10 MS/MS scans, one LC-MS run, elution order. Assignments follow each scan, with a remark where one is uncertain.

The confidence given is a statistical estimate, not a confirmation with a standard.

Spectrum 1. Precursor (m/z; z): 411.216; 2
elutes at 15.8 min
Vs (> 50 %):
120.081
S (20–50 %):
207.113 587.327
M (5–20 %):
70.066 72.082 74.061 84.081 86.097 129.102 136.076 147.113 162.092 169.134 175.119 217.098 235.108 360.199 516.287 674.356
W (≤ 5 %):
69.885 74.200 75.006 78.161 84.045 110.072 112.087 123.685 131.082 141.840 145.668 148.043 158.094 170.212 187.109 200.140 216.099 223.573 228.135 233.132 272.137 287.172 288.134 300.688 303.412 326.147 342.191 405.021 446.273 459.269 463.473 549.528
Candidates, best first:
  FSAGVANR (99%)
Labelled peaks:
- 120.08: F immonium
- 207.11: a2
- 587.33: y6
- 72.08: V immonium
- 516.29: y5
- 217.10: b2-H2O
- 175.12: y1
- 674.36: y7
- 360.20: y3
- 235.11: b2
- 272.14: y2-NH3
- 288.13: b3-H2O
- 459.27: y4
- 158.09: y1-NH3
- 112.09: R-NH3 immonium
- 228.14: internal AGV
- 342.19: y3-H2O
- 216.10: internal SAG

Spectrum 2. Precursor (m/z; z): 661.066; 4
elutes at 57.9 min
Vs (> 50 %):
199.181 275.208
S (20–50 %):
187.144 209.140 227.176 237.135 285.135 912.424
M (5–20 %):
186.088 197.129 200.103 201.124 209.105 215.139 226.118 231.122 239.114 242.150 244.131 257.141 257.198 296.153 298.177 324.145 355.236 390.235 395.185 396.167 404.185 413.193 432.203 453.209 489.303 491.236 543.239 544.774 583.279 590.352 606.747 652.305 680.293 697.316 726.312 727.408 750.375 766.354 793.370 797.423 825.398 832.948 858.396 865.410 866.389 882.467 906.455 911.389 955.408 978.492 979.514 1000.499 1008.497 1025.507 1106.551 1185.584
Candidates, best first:
  LIQFHFHWGSSDGQGSEHTVDKK isolated at M+1 (85%)
  LIQ(+0.98)FHFHWGSSDGQGSEHTVDKK (5%)
Labelled peaks (top candidate):
- 199.18: a2
- 275.21: y2
- 227.18: b2
- 1000.50: y9
- 590.35: y5
- 257.20: y2-H2O
- 413.19: internal QFH
- 390.24: y3
- 727.41: y6
- 906.46: b7-NH3
- 453.21: internal HTVD
- 355.24: b3
- 432.20: internal FHF
- 1185.58: y11
- 766.35: y15^2
- 489.30: y4

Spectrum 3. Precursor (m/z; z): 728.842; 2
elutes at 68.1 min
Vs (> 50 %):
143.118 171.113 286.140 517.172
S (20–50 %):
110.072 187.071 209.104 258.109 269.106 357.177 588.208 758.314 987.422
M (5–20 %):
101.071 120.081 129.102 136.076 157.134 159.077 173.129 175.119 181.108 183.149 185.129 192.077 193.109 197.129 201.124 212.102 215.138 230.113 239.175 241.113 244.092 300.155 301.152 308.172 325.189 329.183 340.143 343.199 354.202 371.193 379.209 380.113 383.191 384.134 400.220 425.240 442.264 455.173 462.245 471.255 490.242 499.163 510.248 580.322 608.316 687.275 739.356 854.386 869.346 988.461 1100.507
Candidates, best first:
  VADALTQAVAHMDD (99%)
Labelled peaks:
- 286.14: b3
- 517.17: y4
- 143.12: a2
- 171.11: b2
- 110.07: H immonium
- 258.11: internal ADA
- 209.10: internal AH
- 588.21: y5
- 357.18: b4
- 987.42: y9
- 269.11: internal HM
- 187.07: internal AD
- 758.31: y7
- 340.14: internal AHM
- 371.19: internal ADAL
- 230.11: internal TQ
- 301.15: internal TQA
- 329.18: a4
- 300.16: internal DAL
- 308.17: internal VAH
- 687.28: y6
- 379.21: internal AVAH
- 159.08: internal AD-CO
- 325.19: internal LTQ-H2O
- 343.20: internal LTQ
- 185.13: internal AL
- 384.13: internal HMD
- 455.17: internal AHMD
- 380.11: y3
- 197.13: internal LT-H2O
- 869.35: y8-NH3
- 1100.51: y10
- 181.11: internal AH-CO
- 157.13: internal AL-CO
- 400.22: internal TQAV
- 499.16: y4-H2O
- 241.11: internal HM-CO
- 215.14: internal LT
- 212.10: internal TQ-H2O
- 101.07: Q immonium

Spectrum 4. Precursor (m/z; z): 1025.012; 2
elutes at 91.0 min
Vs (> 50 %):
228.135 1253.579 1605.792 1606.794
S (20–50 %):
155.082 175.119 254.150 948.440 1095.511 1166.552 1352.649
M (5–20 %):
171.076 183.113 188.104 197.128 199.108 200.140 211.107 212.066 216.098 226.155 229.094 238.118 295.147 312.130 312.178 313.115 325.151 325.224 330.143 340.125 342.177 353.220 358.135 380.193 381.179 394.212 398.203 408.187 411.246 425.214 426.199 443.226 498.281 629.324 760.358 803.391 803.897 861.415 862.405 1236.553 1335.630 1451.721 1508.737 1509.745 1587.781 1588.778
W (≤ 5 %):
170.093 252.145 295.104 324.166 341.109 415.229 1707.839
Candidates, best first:
  LNNTPGVVSAFSTMMSVHR isolated at M+1 (99%)
Labelled peaks:
- 1606.79: y15 iso1
- 1605.79: y15
- 1253.58: y11
- 228.14: b2
- 1352.65: y12
- 254.15: internal PGV
- 175.12: y1
- 155.08: internal PG
- 1095.51: y9
- 948.44: y8
- 1166.55: y10
- 342.18: b3
- 216.10: internal NT
- 229.09: internal NN
- 353.22: internal PGVV
- 1509.75: y14 iso1
- 1508.74: y14
- 312.18: y2
- 211.11: b2-NH3
- 498.28: y4
- 443.23: b4
- 425.21: b4-H2O
- 1588.78: y15-NH3
- 325.15: b3-NH3
- 861.42: y7
- 188.10: internal NT-CO
- 426.20: b4-NH3
- 330.14: internal NNT
- 629.32: y5
- 1451.72: y13
- 760.36: y6
- 200.14: a2
- 312.13: internal NNT-H2O
- 803.90: y15^2 iso1
- 1236.55: y11-NH3
- 199.11: internal TP
- 1335.63: y12-NH3
- 1587.78: y15-H2O
- 803.39: y15^2
- 411.25: y3
- 415.23: a4
- 324.17: b3-H2O

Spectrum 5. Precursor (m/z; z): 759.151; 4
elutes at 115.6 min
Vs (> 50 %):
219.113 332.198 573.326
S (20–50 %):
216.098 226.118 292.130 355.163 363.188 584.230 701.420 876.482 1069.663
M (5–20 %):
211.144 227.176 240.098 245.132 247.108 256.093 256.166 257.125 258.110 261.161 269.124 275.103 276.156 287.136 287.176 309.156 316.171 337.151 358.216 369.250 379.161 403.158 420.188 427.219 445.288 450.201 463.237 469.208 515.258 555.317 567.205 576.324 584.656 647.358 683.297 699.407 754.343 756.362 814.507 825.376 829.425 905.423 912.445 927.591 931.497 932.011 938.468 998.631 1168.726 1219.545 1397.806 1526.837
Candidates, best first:
  AFLLMASQYQQPQENDVAALLKPISEK isolated at M+1 (80%)
  AFLLMASQYQ(+0.98)QPQENDVAALLKPISEK (5%)
  AFLLMASQ(+0.98)YQQPQENDVAALLKPISEK (5%)
  AFLLMASQYQQ(+0.98)PQENDVAALLKPISEK (5%)
Labelled peaks (top candidate):
- 573.33: y5
- 219.11: b2
- 332.20: b3
- 876.48: y16^2
- 226.12: internal QP
- 701.42: y6
- 363.19: y3
- 1069.66: y10
- 216.10: internal SQ
- 584.23: internal PQEND
- 292.13: internal QY
- 355.16: internal PQE
- 814.51: y7
- 998.63: y9
- 927.59: y8
- 420.19: internal QYQ
- 555.32: y5-H2O
- 445.29: b4
- 227.18: internal LL
- 257.13: internal QQ
- 256.17: internal AAL
- 287.14: internal ASQ
- 469.21: internal PQEN
- 337.15: internal PQE-H2O
- 245.13: internal LM
- 358.22: internal LLM
- 1526.84: y14
- 427.22: internal PISE
- 211.14: internal PI
- 240.10: internal QE-H2O
- 316.17: internal LMA
- 931.50: y17-H2O^2
- 584.66: y16^3
- 258.11: internal QE
- 647.36: b6
- 269.12: internal ASQ-H2O
- 1168.73: y11
- 450.20: internal ASQY
- 576.32: b5
- 379.16: internal SQY
- 261.16: internal FL
- 683.30: internal PQENDV
- 699.41: y13^2
- 1397.81: y13
- 369.25: internal AALL
- 276.16: y2

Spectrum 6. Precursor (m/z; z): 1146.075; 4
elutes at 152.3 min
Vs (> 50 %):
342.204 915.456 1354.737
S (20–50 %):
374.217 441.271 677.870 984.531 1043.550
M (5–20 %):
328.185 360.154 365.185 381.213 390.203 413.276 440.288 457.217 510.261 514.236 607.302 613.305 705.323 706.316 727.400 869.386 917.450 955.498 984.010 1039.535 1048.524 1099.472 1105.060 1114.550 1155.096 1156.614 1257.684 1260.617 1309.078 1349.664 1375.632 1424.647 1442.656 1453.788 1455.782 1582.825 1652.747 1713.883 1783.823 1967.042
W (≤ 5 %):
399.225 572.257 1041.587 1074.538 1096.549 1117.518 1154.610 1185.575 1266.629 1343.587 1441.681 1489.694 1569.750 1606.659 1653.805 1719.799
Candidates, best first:
  LVEVLDDPNEDHLYMVFELVNQGPVMEVPTLKPLSEDQAR isolated at M+2 (65%)
  LVEVLDDPNEDHLYMVFELVN(+0.98)QGPVMEVPTLKPLSEDQAR isolated at M+1 (15%)
  LVEVLDDPNEDHLYMVFELVNQ(+0.98)GPVMEVPTLKPLSEDQAR isolated at M+1 (5%)
  none of these (15%)
Labelled peaks (top candidate):
- 1354.74: y12
- 915.46: y8
- 342.20: b3
- 441.27: b4
- 1043.55: y9
- 677.87: y12^2
- 374.22: y3
- 955.50: y17^2
- 984.01: y18^2
- 1582.83: y14
- 1453.79: y13
- 1105.06: y20^2
- 1713.88: y15
- 1967.04: y18
- 706.32: internal PNEDHL
- 1039.54: y19-NH3^2
- 1375.63: b24-NH3^2
- 413.28: a4
- 1783.82: b15
- 328.19: internal VEV
- 440.29: internal PTLK
- 1156.61: y10
- 390.20: internal FEL
- 727.40: y13^2
- 705.32: y6
- 1257.68: y11
- 1489.69: b13
- 1154.61: y21^2
- 1096.55: y20-NH3^2

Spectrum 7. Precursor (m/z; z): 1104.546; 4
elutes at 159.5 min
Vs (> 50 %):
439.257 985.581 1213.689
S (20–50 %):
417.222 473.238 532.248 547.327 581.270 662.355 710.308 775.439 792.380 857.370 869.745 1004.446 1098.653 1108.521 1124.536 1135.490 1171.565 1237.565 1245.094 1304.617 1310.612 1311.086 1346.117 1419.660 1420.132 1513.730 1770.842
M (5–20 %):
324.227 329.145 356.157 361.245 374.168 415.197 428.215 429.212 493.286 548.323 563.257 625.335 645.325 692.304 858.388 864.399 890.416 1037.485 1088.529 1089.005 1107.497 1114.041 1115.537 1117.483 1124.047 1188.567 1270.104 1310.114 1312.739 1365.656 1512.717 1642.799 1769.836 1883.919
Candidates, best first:
  ELSNHEFFMPGLVDTHIHAAQYSFAGSNVDLPLLDWLTK isolated at M+2 (40%)
  ELSNHEFFMPGLVDTHIHAAQ(+0.98)YSFAGSNVDLPLLDWLTK isolated at M+1 (30%)
  ELSNHEFFMPGLVDTHIHAAQYSFAGSN(+0.98)VDLPLLDWLTK isolated at M+1 (20%)
Labelled peaks (top candidate):
- 985.58: y8
- 1213.69: y10
- 439.26: internal DLPL
- 1135.49: b9
- 547.33: y4
- 1004.45: b8
- 662.36: y5
- 1304.62: b23-NH3^2
- 857.37: b7
- 1098.65: y9
- 710.31: b6
- 775.44: y6
- 792.38: b21^3
- 581.27: b5
- 329.15: internal NVD
- 493.29: y8^2
- 645.33: y5-NH3
- 1117.48: b9-H2O
- 1124.05: b20^2
- 1115.54: b20-NH3^2
- 692.30: b6-H2O
- 1312.74: y11
- 1088.53: b19^2
- 625.34: internal PLLDW
- 324.23: internal LPL
- 563.26: b5-H2O
- 415.20: internal LDW
- 361.25: y3
- 1107.50: a9

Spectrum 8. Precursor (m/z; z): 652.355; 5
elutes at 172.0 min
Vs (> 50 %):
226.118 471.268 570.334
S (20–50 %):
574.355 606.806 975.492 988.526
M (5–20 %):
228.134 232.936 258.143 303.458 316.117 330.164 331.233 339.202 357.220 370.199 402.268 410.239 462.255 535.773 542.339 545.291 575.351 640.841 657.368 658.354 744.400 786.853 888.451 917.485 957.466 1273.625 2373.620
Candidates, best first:
  RLSNVSSSGSINLLESPQLATLAEDVTAALAK isolated at M+2 (75%)
  RLSNVSSSGSINLLESPQ(+0.98)LATLAEDVTAALAK isolated at M+1 (10%)
  none of these (15%)
Labelled peaks (top candidate):
- 471.27: b4
- 570.33: b5
- 226.12: internal PQ
- 574.36: y6
- 988.53: y10
- 975.49: b10
- 542.34: a5
- 339.20: internal PQL
- 228.13: internal IN
- 917.49: y9
- 331.23: y3
- 658.35: b13^2
- 657.37: b6
- 957.47: b10-H2O
- 410.24: internal PQLA
- 402.27: y4
- 258.14: internal GSI
- 535.77: b11-H2O^2
- 888.45: b9
- 330.16: internal LES
- 744.40: b7
- 357.22: b3

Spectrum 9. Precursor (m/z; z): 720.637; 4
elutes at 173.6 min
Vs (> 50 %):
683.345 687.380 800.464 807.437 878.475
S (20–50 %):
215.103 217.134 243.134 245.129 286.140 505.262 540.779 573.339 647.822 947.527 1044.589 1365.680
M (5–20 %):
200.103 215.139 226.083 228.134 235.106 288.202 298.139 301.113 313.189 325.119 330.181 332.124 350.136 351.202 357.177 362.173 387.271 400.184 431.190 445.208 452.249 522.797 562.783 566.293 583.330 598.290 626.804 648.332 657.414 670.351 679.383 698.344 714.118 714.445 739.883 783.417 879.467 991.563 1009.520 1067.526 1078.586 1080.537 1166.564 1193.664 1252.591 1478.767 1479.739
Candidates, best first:
  LGDPAEYAHLVQAIIENPFINGEVIR isolated at M+1 (90%)
  LGDPAEYAHLVQAIIEN(+0.98)PFINGEVIR (10%)
Labelled peaks (top candidate):
- 687.38: y6
- 800.46: y7
- 683.35: b13^2
- 217.13: internal PF-CO
- 1044.59: y9
- 573.34: y5
- 947.53: y8
- 286.14: b3
- 647.82: b12^2
- 245.13: internal PF
- 243.13: internal IE
- 1365.68: b13
- 670.35: y6-NH3
- 387.27: y3
- 357.18: internal IEN
- 1166.56: b11
- 298.14: internal PAE
- 215.14: internal IE-CO
- 313.19: internal QAI
- 1478.77: b14
- 739.88: b14^2
- 400.18: internal NGEV
- 301.11: internal NGE
- 235.11: internal YA
- 1067.53: b10
- 228.13: internal VQ
- 200.10: internal QA
- 288.20: y2
- 522.80: y9^2

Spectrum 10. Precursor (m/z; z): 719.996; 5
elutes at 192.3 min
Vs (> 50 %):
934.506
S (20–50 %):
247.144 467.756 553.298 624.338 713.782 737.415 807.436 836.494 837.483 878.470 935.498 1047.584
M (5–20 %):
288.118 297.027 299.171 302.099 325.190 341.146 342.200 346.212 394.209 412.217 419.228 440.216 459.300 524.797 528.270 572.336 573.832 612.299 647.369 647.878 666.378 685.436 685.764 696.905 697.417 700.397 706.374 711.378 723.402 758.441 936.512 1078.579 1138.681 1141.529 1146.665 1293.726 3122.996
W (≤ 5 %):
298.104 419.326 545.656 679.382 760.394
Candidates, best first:
  LPENVIAVPNLSEAVQDADLLVFVIPHQFIHR isolated at M+2 (50%)
  LPENVIAVPN(+0.98)LSEAVQDADLLVFVIPHQFIHR isolated at M+1 (35%)
  LPENVIAVPNLSEAVQ(+0.98)DADLLVFVIPHQFIHR isolated at M+1 (5%)
Labelled peaks (top candidate):
- 934.51: y7
- 467.76: y7^2
- 836.49: b8
- 247.14: internal VF
- 1047.58: b10
- 553.30: b5
- 624.34: internal PENVIA
- 737.42: b7
- 440.22: internal PENV
- 696.91: y11^2
- 341.15: internal PEN
- 647.37: y10^2
- 325.19: internal PNL
- 1293.73: y10
- 346.21: internal VFV
- 459.30: internal LVFV
- 288.12: internal SEA
- 700.40: y5
- 1146.67: y9
- 572.34: y4
- 419.23: y6^2
- 302.10: internal DAD
- 666.38: b6
- 612.30: internal PNLSEA
- 299.17: internal AVQ
- 573.83: y9^2
- 760.39: internal PHQFIH

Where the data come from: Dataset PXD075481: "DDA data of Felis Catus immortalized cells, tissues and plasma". Organism(s): Felis catus. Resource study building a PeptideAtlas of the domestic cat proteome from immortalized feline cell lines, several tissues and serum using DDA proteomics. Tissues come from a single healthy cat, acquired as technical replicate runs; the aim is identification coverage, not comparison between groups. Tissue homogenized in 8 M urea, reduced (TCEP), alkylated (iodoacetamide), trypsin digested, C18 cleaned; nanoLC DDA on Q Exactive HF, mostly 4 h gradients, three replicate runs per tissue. Recorded for this sample: material: brain tissue; health: healthy. Proteolysis: trypsin. The measurements used Q Exactive HF as the mass spectrometer and HCD for fragmentation.